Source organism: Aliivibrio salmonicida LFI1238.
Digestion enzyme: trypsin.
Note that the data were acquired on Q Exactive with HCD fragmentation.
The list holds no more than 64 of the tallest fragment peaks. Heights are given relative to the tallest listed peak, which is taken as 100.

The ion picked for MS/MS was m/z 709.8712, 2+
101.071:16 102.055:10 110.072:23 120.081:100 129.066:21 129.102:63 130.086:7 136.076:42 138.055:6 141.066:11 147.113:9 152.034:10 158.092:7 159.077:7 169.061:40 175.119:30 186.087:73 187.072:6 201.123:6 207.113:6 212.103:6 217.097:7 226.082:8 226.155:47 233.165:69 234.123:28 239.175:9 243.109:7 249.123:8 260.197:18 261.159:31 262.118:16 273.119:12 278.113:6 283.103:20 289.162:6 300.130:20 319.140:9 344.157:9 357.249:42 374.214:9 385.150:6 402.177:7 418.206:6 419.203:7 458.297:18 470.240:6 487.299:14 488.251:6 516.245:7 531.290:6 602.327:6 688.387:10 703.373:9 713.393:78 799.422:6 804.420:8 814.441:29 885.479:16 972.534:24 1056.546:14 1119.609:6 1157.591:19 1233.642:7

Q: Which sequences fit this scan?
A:
1. GQNFGVQTETPKI (confidence 99%)

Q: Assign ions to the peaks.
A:
mz,ion
260.20,y2
357.25,y3
458.30,y4
688.39,y6
972.53,y9
1119.61,y10
1233.64,y11
186.09,b2
300.13,b3
799.42,y7-NH3
169.06,b2-NH3
283.10,b3-NH3
158.09,a2
319.14,NFG internal
418.21,NFGV internal
101.07,imm. Q
102.06,imm. E
120.08,imm. F
Probably mixed in: LFTGNATPELAQR, charge 2, m/z 709.38; its peaks: y1 175.12, b2 261.16, y3 374.21, y4 487.30, y6 713.39, y7 814.44, y8 885.48, y10 1056.55, y11 1157.59